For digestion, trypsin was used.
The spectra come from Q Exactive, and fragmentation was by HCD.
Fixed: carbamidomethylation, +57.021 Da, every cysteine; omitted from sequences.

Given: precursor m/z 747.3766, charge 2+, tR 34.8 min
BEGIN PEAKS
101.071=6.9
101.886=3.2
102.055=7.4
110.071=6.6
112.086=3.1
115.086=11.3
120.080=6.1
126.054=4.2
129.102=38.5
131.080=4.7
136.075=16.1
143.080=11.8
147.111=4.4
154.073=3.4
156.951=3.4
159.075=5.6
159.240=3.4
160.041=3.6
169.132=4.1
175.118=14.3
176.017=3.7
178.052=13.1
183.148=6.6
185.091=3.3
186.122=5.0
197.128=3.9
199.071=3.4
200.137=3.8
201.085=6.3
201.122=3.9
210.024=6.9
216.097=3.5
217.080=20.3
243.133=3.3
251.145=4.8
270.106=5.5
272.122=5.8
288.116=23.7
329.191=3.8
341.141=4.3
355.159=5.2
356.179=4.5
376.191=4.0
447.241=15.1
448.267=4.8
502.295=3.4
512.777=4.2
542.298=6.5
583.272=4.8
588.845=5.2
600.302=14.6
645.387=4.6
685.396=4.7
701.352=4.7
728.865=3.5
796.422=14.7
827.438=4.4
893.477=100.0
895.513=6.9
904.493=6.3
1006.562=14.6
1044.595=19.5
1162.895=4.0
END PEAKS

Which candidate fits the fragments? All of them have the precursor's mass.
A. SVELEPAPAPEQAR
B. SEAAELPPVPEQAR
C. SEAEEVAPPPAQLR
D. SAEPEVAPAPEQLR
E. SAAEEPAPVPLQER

Option: B; peptide: SEAAELPPVPEQAR. b and y ions that find a matching peak: 2 for A, 8 for B, 3 for C, 3 for D and 3 for E.

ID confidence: 99%
Assigned peaks:
| m/z | ion |
|---|---|
| 893.477 | y8 |
| 288.116 | b3 |
| 217.080 | b2 |
| 447.241 | y8^2+ |
| 796.422 | y7 |
| 1006.562 | y9 |
| 600.302 | y5 |
| 175.118 | y1 |
| 143.080 | int. AA |
| 115.086 | int. AA-CO |
| 102.055 | immonium E |
| 101.071 | immonium Q |
| 201.085 | int. EA |
| 272.122 | int. EAA |
| 270.106 | b3-H2O |
| 355.159 | int. PEQ |
| 583.272 | b6-H2O |
| 341.141 | b4-H2O |
| 169.132 | int. PV-CO |
| 197.128 | int. PV |
| 199.071 | b2-H2O |
| 243.133 | int. EL |
| 112.086 | immonium R-NH3 |